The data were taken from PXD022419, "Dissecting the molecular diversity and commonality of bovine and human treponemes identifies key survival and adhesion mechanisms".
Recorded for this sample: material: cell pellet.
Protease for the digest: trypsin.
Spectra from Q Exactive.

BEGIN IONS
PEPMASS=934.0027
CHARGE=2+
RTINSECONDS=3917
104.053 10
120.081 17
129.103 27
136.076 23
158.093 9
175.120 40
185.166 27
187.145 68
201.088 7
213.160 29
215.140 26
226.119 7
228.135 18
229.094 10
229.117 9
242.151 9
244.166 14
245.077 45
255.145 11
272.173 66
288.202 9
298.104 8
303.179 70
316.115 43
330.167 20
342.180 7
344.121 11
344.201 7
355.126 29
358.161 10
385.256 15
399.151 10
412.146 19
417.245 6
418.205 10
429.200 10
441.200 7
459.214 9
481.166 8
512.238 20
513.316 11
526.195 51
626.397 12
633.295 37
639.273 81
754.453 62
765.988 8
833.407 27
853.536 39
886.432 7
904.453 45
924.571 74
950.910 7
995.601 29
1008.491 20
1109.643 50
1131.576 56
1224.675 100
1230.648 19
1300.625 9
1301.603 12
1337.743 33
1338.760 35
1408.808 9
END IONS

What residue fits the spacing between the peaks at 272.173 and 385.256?
The observed gap, 113.083, agrees with the residue mass of leucine or isoleucine (L/I), 113.084.

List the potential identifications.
{"TLDEAIDNAAVQLQIPR": "99%"}

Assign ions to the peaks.
175.12  y(1)
272.17  y(2)
385.26  y(3)
513.32  y(4)
626.40  y(5)
754.45  y(6)
853.54  y(7)
924.57  y(8)
995.60  y(9)
1109.64  y(10)
1224.68  y(11)
1337.74  y(12)
1408.81  y(13)
215.14  b(2)
330.17  b(3)
459.21  b(4)
158.09  y(1)-NH3
255.15  y(2)-NH3
441.20  b(4)-H2O
512.24  b(5)-H2O
187.15  a(2)
201.09  internal EA
228.14  internal VQ
229.12  internal LD
242.15  internal QL
245.08  internal DE
298.10  internal DEA-H2O
316.12  internal DEA
358.16  internal LDE
429.20  internal LDEA

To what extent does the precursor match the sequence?
The expected m/z is 933.9996, making the error +3.3 ppm.

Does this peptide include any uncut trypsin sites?
None present.

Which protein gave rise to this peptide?
Uncharacterized protein (TPHV1_300019, A0A0B7GV27, Treponema phagedenis), residues 30 to 46; number of other genes with the same peptide: 1.

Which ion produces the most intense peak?
m/z 1224.675 is assigned as y(11), that is, the last 11 residues (DNAAVQLQIPR), charge 1+.